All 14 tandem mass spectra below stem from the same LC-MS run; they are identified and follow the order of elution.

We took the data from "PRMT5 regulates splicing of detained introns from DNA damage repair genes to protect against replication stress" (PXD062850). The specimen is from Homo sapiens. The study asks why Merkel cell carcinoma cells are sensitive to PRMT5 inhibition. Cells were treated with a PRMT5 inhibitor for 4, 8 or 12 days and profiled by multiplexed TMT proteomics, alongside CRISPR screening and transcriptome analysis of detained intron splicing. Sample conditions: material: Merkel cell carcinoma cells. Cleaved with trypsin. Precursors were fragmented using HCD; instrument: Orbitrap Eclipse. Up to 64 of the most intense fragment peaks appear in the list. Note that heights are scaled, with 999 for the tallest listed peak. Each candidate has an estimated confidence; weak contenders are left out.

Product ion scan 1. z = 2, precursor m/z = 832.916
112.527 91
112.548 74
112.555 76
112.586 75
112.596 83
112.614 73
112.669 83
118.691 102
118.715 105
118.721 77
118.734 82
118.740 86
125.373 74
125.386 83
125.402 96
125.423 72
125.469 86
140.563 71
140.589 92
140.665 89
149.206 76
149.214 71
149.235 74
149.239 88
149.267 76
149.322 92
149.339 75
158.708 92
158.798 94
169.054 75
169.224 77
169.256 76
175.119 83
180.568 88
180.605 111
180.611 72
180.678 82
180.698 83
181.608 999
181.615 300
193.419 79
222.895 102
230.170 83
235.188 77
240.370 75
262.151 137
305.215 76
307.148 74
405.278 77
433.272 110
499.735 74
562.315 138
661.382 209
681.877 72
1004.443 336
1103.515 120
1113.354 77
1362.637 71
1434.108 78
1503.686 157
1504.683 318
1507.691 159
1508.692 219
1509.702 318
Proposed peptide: (+304.21)-QEVPTC(+57.02)TGPESR (confidence 90%)
Mods: a TMTpro tag on the N-terminus and carbamidomethylation on C6
Bond coverage: 5 of 11
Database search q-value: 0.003
Precursor neutral mass: 1663.817 Da
Fragment matches: y1 = 175.119, y2 = 262.151, tag ion = 305.215, a1 = 405.278, b1 = 433.272, b2 = 562.315, b3 = 661.382, y9 = 1004.443, y10 = 1103.515

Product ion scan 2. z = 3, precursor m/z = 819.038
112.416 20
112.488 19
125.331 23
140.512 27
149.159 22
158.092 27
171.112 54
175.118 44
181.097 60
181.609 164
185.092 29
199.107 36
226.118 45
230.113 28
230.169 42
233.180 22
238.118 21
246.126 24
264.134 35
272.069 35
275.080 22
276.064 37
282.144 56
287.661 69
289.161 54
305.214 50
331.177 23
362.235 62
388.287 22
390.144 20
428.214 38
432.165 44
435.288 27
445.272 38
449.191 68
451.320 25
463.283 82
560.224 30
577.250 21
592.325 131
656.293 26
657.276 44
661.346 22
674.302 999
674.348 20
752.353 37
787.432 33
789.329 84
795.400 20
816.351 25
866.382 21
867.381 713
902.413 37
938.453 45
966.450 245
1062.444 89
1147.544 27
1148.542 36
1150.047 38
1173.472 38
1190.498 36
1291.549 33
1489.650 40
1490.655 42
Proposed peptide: (+304.21)-GTEC(+57.02)DVPTTQC(+57.02)IDPQC(+57.02)GGR (confidence 99%)
Mods: a TMTpro tag on the N-terminus, carbamidomethylation on C4, carbamidomethylation on C11 and carbamidomethylation on C16
Bond coverage: 16 of 18
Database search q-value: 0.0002
Precursor neutral mass: 2454.092 Da
Fragment matches: y1-NH3 = 158.092, PT-CO internal = 171.112, y1 = 175.118, PT-H2O internal = 181.097, PT internal = 199.107, PQ internal = 226.118, TQ internal = 230.113, C(+57.02)GG internal = 275.080, C(+57.02)D internal = 276.064, y3 = 289.161, tag ion = 305.214, b1 = 362.235, TQC(+57.02) internal = 390.144, PTTQ internal = 428.214, y4-NH3 = 432.165, a2 = 435.288, b2-H2O = 445.272, y4 = 449.191, b2 = 463.283, y5-NH3 = 560.224, y5 = 577.250, b3 = 592.325, y6-NH3 = 657.276, y6 = 674.302, b4 = 752.353, y7 = 789.329, b5 = 867.381, y8 = 902.413, a6 = 938.453, b6 = 966.450, y9 = 1062.444, y10-NH3 = 1173.472, y10 = 1190.498, y11 = 1291.549, y13 = 1489.650, y13 13C = 1490.655

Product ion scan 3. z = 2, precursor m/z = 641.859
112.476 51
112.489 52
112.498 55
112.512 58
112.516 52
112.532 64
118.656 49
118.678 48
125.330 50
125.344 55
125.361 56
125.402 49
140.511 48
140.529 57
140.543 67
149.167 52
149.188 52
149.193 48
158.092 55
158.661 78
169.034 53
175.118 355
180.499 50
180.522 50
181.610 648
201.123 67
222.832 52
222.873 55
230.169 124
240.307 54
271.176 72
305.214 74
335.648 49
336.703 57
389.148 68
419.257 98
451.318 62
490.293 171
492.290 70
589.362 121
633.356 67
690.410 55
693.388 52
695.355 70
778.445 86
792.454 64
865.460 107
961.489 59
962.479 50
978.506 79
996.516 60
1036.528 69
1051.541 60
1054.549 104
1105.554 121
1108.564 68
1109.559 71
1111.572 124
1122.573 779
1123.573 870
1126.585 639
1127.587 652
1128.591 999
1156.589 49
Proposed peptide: (+304.21)-NAVTSMSIR (confidence 90%)
Mods: a TMTpro tag on the N-terminus
Bond coverage: 5 of 8
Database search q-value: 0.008
Precursor neutral mass: 1281.703 Da
Fragment matches: y1-NH3 = 158.092, y1 = 175.118, y2-NH3 = 271.176, tag ion = 305.214, b1 = 419.257, b2 = 490.293, b3 = 589.362, b4 = 690.410

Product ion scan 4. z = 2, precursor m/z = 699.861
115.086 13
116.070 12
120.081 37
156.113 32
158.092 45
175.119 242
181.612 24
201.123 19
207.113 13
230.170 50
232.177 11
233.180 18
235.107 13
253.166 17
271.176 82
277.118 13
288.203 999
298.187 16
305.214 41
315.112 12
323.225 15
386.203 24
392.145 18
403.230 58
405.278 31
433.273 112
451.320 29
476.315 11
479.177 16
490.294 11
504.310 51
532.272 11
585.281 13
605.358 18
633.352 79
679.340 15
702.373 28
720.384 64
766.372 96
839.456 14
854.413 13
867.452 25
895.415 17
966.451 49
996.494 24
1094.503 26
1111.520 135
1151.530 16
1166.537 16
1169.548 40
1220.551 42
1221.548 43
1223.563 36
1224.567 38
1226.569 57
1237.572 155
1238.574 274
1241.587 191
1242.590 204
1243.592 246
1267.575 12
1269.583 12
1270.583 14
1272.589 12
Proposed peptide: (+304.21)-QAESFEDLR (confidence 99%)
Mods: a TMTpro tag on the N-terminus
Bond coverage: 8 of 8
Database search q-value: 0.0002
Precursor neutral mass: 1397.707 Da
Fragment matches: imm F = 120.081, y1-NH3 = 158.092, y1 = 175.119, SF-CO internal = 207.113, SF internal = 235.107, y2-NH3 = 271.176, FE internal = 277.118, y2 = 288.203, tag ion = 305.214, y3-NH3 = 386.203, FED internal = 392.145, y3 = 403.230, a1 = 405.278, b1 = 433.273, a2 = 476.315, SFED internal = 479.177, b2 = 504.310, y4 = 532.272, a3 = 605.358, b3 = 633.352, y5 = 679.340, b4-H2O = 702.373, b4 = 720.384, y6 = 766.372, a5 = 839.456, b5 = 867.452, y7 = 895.415, y8 = 966.451, b6 = 996.494, b7-NH3 = 1094.503, b7 = 1111.520

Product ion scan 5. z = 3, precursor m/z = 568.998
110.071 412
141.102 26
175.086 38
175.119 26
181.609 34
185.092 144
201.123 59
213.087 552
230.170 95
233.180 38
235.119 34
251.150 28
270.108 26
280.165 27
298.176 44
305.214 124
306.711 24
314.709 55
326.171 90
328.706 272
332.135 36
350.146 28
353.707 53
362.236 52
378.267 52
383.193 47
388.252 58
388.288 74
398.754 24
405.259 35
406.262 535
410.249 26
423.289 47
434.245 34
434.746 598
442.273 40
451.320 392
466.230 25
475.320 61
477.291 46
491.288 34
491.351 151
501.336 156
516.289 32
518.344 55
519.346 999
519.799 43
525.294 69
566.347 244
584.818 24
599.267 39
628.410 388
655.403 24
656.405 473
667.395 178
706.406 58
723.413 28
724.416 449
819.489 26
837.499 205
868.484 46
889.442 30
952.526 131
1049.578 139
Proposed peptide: (+304.21)-TLHPDLGTDK(+304.21) (confidence 99%)
Mods: a TMTpro tag on the N-terminus and a TMTpro tag on K10
Bond coverage: 9 of 9
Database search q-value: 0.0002
Precursor neutral mass: 1703.972 Da
Fragment matches: imm H = 110.071, PD-CO internal = 185.092, PD internal = 213.087, HP internal = 235.119, LH internal = 251.150, tag ion = 305.214, PDL internal = 326.171, b3^2 = 328.706, HPD internal = 350.146, y4-H2O^2 = 353.707, a1 = 378.267, PDLG internal = 383.193, b1 = 406.262, y5-H2O^2 = 410.249, b5^2 = 434.746, y1 = 451.320, b6^2 = 491.288, a2 = 491.351, b2-H2O = 501.336, y7-H2O^2 = 516.289, b2 = 519.346, b7^2 = 519.799, y7^2 = 525.294, y2 = 566.347, y8-H2O^2 = 584.818, PDLGTD internal = 599.267, a3 = 628.410, b3 = 656.405, y3 = 667.395, y4-H2O = 706.406, y4 = 724.416, y5-H2O = 819.489, y5 = 837.499, b5 = 868.484, y6 = 952.526, y7 = 1049.578

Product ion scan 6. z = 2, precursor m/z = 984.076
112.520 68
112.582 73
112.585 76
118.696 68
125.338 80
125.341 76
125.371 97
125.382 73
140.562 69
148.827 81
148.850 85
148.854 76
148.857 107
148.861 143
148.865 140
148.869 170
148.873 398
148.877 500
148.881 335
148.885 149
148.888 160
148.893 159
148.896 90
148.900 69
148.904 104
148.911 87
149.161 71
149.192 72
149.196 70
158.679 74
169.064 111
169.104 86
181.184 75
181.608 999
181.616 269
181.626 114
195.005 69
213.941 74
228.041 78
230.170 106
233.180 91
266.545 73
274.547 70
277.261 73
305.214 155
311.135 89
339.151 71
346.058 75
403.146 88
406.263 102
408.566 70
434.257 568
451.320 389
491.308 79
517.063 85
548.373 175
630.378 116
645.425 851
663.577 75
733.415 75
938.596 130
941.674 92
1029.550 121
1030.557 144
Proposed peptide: (+304.21)-EPVGPSSAPPVPPK(+304.21) (confidence 90%)
Mods: a TMTpro tag on the N-terminus and a TMTpro tag on K14
Bond coverage: 6 of 13
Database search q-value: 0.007
Precursor neutral mass: 1966.137 Da
Fragment matches: tag ion = 305.214, a1 = 406.263, b1 = 434.257, y1 = 451.320, y2 = 548.373, b3 = 630.378, y3 = 645.425, y6 = 938.596, b8 = 1029.550, b8 13C = 1030.557

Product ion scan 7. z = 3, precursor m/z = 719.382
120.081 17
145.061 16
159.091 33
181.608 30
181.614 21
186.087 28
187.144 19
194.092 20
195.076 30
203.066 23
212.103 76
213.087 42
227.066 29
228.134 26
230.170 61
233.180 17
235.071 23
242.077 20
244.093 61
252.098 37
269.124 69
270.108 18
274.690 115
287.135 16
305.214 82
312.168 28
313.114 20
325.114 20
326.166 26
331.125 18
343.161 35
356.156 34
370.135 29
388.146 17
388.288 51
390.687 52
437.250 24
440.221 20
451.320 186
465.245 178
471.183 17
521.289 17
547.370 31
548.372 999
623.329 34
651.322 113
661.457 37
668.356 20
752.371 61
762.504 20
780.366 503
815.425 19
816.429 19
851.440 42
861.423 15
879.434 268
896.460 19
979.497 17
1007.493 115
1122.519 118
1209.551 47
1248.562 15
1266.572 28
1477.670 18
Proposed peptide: (+304.21)-C(+57.02)WEVQDSGQTIPK(+304.21) (confidence 99%)
Mods: a TMTpro tag on the N-terminus, carbamidomethylation on C1 and a TMTpro tag on K13
Bond coverage: 12 of 12
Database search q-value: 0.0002
Precursor neutral mass: 2155.124 Da
Fragment matches: SG internal = 145.061, imm W = 159.091, GQ internal = 186.087, DS internal = 203.066, VQ internal = 228.134, QD internal = 244.093, GQT-H2O internal = 269.124, y2^2 = 274.690, GQT internal = 287.135, tag ion = 305.214, QDS-H2O internal = 313.114, QDS internal = 331.125, VQD internal = 343.161, QDSG internal = 388.146, a1 = 437.250, y1 = 451.320, b1 = 465.245, y2 = 548.372, a2 = 623.329, b2 = 651.322, y3 = 661.457, a3 = 752.371, y4 = 762.504, b3 = 780.366, a4 = 851.440, b4-H2O = 861.423, b4 = 879.434, a5 = 979.497, b5 = 1007.493, b6 = 1122.519, b7 = 1209.551, b8-H2O = 1248.562, b8 = 1266.572, b10-H2O = 1477.670

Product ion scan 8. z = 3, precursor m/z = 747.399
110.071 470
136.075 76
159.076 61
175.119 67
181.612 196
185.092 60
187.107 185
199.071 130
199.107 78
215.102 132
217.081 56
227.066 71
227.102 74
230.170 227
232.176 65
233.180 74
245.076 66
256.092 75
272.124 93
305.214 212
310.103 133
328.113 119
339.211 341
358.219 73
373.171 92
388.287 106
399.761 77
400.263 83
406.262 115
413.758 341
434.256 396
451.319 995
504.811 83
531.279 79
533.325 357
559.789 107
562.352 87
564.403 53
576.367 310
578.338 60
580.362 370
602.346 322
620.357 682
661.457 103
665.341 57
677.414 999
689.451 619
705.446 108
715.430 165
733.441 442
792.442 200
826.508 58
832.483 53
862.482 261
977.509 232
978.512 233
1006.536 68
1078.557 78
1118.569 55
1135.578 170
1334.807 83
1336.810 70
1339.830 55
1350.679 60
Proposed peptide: (+304.21)-EVSIEDTGVDVDPEK(+304.21) (confidence 99%)
Mods: a TMTpro tag on the N-terminus and a TMTpro tag on K15
Bond coverage: 13 of 14
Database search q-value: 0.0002
Precursor neutral mass: 2239.175 Da
Fragment matches: TG internal = 159.076, VS internal = 187.107, DT-H2O internal = 199.071, PE-CO internal = 199.107, VD internal = 215.102, DT internal = 217.081, ED-H2O internal = 227.066, PE internal = 227.102, ED internal = 245.076, GVD internal = 272.124, tag ion = 305.214, y3^2 = 339.211, DTGV internal = 373.171, a1 = 406.262, b1 = 434.256, y1 = 451.319, b2 = 533.325, y2-H2O = 562.352, y2 = 580.362, b3-H2O = 602.346, b3 = 620.357, y3 = 677.414, a4 = 705.446, b4-H2O = 715.430, b4 = 733.441, y4 = 792.442, b5 = 862.482, b6 = 977.509, b6 13C = 978.512, y6 = 1006.536, b7 = 1078.557, b8 = 1135.578

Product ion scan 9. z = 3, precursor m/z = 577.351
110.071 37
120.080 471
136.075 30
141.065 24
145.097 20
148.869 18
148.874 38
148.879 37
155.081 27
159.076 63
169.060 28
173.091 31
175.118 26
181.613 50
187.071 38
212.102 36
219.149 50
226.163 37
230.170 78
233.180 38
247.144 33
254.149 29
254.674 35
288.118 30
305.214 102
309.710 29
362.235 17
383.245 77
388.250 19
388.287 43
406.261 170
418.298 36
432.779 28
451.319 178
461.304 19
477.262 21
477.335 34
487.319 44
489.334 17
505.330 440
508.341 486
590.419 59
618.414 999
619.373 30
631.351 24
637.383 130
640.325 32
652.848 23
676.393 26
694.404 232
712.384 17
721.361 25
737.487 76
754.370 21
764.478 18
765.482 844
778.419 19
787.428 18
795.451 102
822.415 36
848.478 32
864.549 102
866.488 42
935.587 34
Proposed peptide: (+304.21)-TVIFVATGEGK(+304.21) (confidence 99%)
Mods: a TMTpro tag on the N-terminus and a TMTpro tag on K11
Bond coverage: 10 of 10
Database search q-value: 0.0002
Precursor neutral mass: 1729.031 Da
Fragment matches: imm F = 120.080, TG-H2O internal = 141.065, AT-CO internal = 145.097, AT-H2O internal = 155.081, TG internal = 159.076, GE-H2O internal = 169.060, AT internal = 173.091, GE internal = 187.071, FV-CO internal = 219.149, y1^2 = 226.163, FV internal = 247.144, y2^2 = 254.674, TGE internal = 288.118, tag ion = 305.214, b1 = 406.261, y1 = 451.319, a2 = 477.335, b2-H2O = 487.319, b2 = 505.330, y2 = 508.341, a3 = 590.419, b3 = 618.414, y3-H2O = 619.373, y3 = 637.383, y4-H2O = 676.393, y4 = 694.404, a4 = 737.487, b4 = 765.482, y5-NH3 = 778.419, y5 = 795.451, y6-H2O = 848.478, b5 = 864.549, y6 = 866.488, b6 = 935.587

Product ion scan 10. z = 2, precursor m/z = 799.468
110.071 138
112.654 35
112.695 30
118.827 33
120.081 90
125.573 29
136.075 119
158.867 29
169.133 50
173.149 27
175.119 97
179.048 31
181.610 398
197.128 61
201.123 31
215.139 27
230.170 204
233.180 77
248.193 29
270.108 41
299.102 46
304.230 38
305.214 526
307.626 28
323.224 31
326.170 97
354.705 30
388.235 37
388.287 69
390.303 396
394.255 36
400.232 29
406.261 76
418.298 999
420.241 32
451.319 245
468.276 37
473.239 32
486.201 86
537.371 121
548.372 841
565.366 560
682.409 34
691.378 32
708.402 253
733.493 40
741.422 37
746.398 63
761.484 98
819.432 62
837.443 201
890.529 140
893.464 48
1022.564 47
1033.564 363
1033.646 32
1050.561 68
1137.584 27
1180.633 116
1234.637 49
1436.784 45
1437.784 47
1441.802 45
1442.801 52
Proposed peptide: (+304.21)-LFPVEC(+57.02)PK(+304.21) (confidence 99%)
Mods: a TMTpro tag on the N-terminus, carbamidomethylation on C6 and a TMTpro tag on K8
Bond coverage: 6 of 7
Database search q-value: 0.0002
Precursor neutral mass: 1596.921 Da
Fragment matches: imm F = 120.081, PV-CO internal = 169.133, PV internal = 197.128, tag ion = 305.214, PVE internal = 326.170, a1 = 390.303, b1 = 418.298, y1 = 451.319, FPVE internal = 473.239, PVEC(+57.02) internal = 486.201, a2 = 537.371, y2 = 548.372, b2 = 565.366, y3-NH3 = 691.378, y3 = 708.402, a4 = 733.493, b4 = 761.484, y4-H2O = 819.432, y4 = 837.443, b5 = 890.529, a6 = 1022.564, y6 = 1033.564, b6 = 1050.561, y7 = 1180.633

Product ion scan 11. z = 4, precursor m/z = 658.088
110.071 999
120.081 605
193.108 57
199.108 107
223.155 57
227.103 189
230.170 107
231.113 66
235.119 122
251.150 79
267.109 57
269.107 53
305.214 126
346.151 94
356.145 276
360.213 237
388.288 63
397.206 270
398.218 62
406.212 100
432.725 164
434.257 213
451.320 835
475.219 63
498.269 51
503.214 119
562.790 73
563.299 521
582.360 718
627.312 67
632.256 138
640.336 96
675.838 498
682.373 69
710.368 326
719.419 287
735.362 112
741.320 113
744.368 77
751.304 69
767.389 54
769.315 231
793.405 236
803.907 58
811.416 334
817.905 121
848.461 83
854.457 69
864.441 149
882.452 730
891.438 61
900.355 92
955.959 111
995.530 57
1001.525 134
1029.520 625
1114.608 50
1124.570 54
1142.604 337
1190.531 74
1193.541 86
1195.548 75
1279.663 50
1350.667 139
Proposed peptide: (+304.21)-EEFTAFLHPEEFEHMK(+304.21) (confidence 99%)
Mods: a TMTpro tag on the N-terminus and a TMTpro tag on K16
Bond coverage: 15 of 15
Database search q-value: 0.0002
Precursor neutral mass: 2628.323 Da
Fragment matches: imm H = 110.071, imm F = 120.081, PE-CO internal = 199.108, LH-CO internal = 223.155, PE internal = 227.103, HP internal = 235.119, LH internal = 251.150, EH internal = 267.109, HM internal = 269.107, tag ion = 305.214, PEE internal = 356.145, y3^2 = 360.213, FLH internal = 398.218, b1 = 434.257, y1 = 451.320, y5^2 = 498.269, PEEF internal = 503.214, y6^2 = 562.790, b2 = 563.299, y2 = 582.360, y7^2 = 627.312, PEEFE internal = 632.256, b8^2 = 640.336, y8^2 = 675.838, a3 = 682.373, b3 = 710.368, y3 = 719.419, y9-H2O^2 = 735.362, y9^2 = 744.368, PEEFEH internal = 769.315, b4-H2O = 793.405, b4 = 811.416, b11^2 = 817.905, y4 = 848.461, a5 = 854.457, b5-H2O = 864.441, b5 = 882.452, b12^2 = 891.438, b13^2 = 955.959, y5 = 995.530, a6 = 1001.525, b6 = 1029.520, a7 = 1114.608, y6 = 1124.570, b7 = 1142.604, b8 = 1279.663, y8 = 1350.667

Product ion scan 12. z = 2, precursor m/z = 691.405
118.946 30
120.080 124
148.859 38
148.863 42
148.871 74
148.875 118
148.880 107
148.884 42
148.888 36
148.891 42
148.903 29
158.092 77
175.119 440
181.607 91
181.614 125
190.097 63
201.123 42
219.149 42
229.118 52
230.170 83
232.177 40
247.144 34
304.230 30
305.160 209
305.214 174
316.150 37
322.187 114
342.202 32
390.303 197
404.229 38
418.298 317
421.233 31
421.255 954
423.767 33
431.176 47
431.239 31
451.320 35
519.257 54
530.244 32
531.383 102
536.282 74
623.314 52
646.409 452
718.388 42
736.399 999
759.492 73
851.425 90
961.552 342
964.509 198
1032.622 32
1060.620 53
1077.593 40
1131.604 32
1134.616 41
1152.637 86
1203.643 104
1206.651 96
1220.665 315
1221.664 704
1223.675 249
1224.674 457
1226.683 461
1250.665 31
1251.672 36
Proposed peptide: (+304.21)-IIDISDVFR (confidence 99%)
Mods: a TMTpro tag on the N-terminus
Bond coverage: 8 of 8
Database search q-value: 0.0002
Precursor neutral mass: 1380.795 Da
Fragment matches: imm F = 120.080, y1-NH3 = 158.092, y1 = 175.119, IS internal = 201.123, VF-CO internal = 219.149, ID internal = 229.118, VF internal = 247.144, y2-NH3 = 305.160, tag ion = 305.214, DIS internal = 316.150, y2 = 322.187, IDI internal = 342.202, a1 = 390.303, y3-NH3 = 404.229, b1 = 418.298, y3 = 421.255, DISD internal = 431.176, y4-NH3 = 519.257, b2 = 531.383, y4 = 536.282, y5 = 623.314, b3 = 646.409, y6-H2O = 718.388, y6 = 736.399, b4 = 759.492, y7 = 851.425, b6 = 961.552, y8 = 964.509, a7 = 1032.622, b7 = 1060.620

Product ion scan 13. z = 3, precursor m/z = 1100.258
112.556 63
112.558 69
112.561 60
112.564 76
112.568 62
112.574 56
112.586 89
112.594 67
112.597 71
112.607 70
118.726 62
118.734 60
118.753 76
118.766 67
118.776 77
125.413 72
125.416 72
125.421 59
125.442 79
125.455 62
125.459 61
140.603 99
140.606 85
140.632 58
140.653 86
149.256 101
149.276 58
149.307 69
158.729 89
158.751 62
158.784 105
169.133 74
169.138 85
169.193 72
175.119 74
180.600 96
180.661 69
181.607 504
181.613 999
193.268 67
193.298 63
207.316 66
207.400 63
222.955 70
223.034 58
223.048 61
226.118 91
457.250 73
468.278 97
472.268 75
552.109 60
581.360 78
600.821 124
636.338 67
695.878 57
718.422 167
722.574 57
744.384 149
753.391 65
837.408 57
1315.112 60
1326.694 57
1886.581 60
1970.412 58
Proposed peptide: (+304.21)-YIHPQQEAFSIQLISPVSWEAIPNAR (confidence 90%)
Mods: a TMTpro tag on the N-terminus
Bond coverage: 11 of 25
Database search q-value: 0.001
Precursor neutral mass: 3297.752 Da
Fragment matches: y1 = 175.119, y3^2 = 180.600, y4 = 457.250, b1 = 468.278, b5^2 = 472.268, b2 = 581.360, b7^2 = 600.821, b8^2 = 636.338, b3 = 718.422, b10-H2O^2 = 744.384, b10^2 = 753.391, y12 = 1326.694

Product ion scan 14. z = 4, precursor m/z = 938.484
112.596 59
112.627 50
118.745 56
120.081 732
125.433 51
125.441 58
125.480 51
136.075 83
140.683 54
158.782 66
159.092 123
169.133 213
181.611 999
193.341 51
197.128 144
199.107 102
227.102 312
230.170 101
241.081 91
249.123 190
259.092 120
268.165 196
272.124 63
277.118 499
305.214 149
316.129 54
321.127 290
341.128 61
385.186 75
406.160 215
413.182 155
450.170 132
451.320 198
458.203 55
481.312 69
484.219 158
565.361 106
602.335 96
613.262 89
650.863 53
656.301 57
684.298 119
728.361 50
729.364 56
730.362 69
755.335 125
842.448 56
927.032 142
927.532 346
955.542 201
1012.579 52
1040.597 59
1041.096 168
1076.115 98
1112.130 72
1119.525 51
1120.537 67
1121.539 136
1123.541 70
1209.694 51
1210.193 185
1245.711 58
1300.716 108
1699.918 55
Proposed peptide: (+42.01)-MFEEPEWAEAAPVAAGLGPVISRPPPAASSQNK(+304.21) (confidence 90%)
Mods: acetylation on the N-terminus and a TMTpro tag on K33
Bond coverage: 11 of 32
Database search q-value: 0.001
Precursor neutral mass: 3749.907 Da
Fragment matches: imm F = 120.081, imm W = 159.092, APV internal = 268.165, AEA internal = 272.124, tag ion = 305.214, b2 = 321.127, FEE internal = 406.160, PEW internal = 413.182, b3 = 450.170, y1 = 451.320, WAEA internal = 458.203, PEWA internal = 484.219, y2 = 565.361, y9^2 = 602.335, PEWAE internal = 613.262, y10^2 = 650.863, PEWAEA internal = 684.298, y15^2 = 927.032, y16^2 = 955.542, y18^2 = 1040.597, y19^2 = 1076.115, y22^2 = 1209.694, y10 = 1300.716